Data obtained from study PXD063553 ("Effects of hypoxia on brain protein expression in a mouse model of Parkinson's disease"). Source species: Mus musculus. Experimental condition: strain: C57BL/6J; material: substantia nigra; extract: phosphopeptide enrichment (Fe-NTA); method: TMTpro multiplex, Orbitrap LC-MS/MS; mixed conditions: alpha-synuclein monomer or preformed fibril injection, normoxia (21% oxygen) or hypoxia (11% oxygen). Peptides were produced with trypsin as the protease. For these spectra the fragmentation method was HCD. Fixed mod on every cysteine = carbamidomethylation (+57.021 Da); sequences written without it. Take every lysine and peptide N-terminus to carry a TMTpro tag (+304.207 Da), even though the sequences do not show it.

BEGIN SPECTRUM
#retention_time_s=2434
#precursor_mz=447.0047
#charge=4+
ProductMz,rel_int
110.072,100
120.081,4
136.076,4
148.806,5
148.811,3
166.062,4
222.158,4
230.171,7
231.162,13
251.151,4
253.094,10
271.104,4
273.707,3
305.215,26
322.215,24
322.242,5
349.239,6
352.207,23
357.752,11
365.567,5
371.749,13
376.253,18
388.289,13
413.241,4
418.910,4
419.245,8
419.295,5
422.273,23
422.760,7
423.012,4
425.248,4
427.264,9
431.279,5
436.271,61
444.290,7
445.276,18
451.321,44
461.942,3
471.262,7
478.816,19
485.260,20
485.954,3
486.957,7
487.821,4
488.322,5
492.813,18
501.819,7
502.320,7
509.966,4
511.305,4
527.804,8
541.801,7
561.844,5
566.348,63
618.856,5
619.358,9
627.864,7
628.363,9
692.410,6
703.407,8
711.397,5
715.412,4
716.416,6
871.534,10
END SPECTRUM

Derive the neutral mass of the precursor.
From (m/z − 1.00728) × 4 we get 1783.990 Da.

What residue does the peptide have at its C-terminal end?
Lysine, i.e. K.

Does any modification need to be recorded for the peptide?
Yes - phosphorylation on S3.

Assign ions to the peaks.
y1 = 451.321, y2 = 566.348, y3 = 703.407, y3 2+ = 352.207, b1 2+ = 231.162, b5 2+ = 485.260, b6 2+ = 541.801, b3-H3PO4 2+ = 322.215, b4-H3PO4 2+ = 371.749, b5-H3PO4 = 871.534, b5-H3PO4 2+ = 436.271, b6-H3PO4 2+ = 492.813, b8-H3PO4 2+ = 618.856, int. IH = 251.151, int. HD = 253.094, imm. H = 110.072, tag ion = 305.215

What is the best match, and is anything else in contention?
{"RLS[+79.9663]VEIHDK": 0.99}

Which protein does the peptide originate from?
Potassium channel subfamily K member 10 (Kcnk10, Q8BUW1), residues 354 to 362.

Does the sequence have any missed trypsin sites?
Yes: after R1 (1 in all).